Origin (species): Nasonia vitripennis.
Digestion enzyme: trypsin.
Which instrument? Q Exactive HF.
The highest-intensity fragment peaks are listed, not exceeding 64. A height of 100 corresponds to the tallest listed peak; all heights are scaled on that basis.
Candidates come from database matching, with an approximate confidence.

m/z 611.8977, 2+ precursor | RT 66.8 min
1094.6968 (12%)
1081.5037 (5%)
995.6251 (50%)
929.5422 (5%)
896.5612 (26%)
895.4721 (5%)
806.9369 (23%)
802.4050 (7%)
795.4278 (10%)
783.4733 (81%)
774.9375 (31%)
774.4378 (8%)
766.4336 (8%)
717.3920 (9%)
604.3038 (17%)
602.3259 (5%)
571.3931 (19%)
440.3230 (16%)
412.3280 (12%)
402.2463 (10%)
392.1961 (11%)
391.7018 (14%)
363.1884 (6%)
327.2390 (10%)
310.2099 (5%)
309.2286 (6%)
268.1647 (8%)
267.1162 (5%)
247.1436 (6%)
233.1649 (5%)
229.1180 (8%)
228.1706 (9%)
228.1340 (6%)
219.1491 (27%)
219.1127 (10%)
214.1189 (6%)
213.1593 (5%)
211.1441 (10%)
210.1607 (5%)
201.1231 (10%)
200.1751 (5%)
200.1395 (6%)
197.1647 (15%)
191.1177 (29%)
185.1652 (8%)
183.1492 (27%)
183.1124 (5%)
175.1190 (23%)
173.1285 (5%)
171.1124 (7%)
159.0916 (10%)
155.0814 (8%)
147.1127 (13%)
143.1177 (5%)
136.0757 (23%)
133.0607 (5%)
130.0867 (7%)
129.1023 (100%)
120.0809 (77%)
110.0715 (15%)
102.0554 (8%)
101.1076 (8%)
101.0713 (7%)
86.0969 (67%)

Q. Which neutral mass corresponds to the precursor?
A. 1221.781 Da = 2 × (m/z − 1.00728).

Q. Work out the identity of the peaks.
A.
| m/z | ion |
|---|---|
| 175.1190 | y1 +R |
| 571.3931 | y5 |
| 783.4733 | y7 +PD |
| 896.5612 | y8 +L |
| 995.6251 | y9 +V |
| 1094.6968 | y10 +V |
| 228.1706 | b2 +KV |
| 327.2390 | b3 +V |
| 440.3230 | b4 +L |
| 210.1607 | b2-H2O |
| 211.1441 | b2-NH3 |
| 309.2286 | b3-H2O |
| 310.2099 | b3-NH3 |
| 101.1076 | a1 |
| 200.1751 | a2 |
| 412.3280 | a4 |
| 86.0969 | immonium L/I |

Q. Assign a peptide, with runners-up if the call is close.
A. KVVLPDLAVLR, probability 0.99